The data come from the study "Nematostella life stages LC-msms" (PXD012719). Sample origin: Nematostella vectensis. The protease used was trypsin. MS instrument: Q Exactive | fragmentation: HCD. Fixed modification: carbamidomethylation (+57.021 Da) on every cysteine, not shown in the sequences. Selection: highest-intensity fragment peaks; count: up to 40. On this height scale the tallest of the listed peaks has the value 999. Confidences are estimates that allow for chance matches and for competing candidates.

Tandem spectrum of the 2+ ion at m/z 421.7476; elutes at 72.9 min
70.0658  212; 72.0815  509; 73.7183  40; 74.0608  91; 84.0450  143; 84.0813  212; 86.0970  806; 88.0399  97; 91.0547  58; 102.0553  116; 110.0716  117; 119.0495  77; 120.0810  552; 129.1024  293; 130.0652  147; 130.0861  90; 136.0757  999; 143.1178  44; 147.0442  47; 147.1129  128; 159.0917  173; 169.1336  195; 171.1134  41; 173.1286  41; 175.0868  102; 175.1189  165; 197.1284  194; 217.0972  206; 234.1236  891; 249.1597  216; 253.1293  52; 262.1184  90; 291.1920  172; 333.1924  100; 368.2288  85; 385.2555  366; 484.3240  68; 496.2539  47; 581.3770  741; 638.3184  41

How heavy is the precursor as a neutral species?
841.481 Da = 2 × (m/z − 1.00728).

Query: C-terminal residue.
R = arginine.

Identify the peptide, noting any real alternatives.
NFPVPLR
Match probability: 98%
Also possible: none found

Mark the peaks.
m/z 234.1236: a2
m/z 86.0970: immonium L/I
m/z 581.3770: y5
m/z 120.0810: immonium F
m/z 72.0815: immonium V
m/z 385.2555: y3
m/z 70.0658: immonium P
m/z 169.1336: internal-PV-CO
m/z 197.1284: internal-PV
m/z 291.1920: y5^2
m/z 175.1189: y1
m/z 262.1184: b2
m/z 368.2288: y3-NH3
m/z 484.3240: y4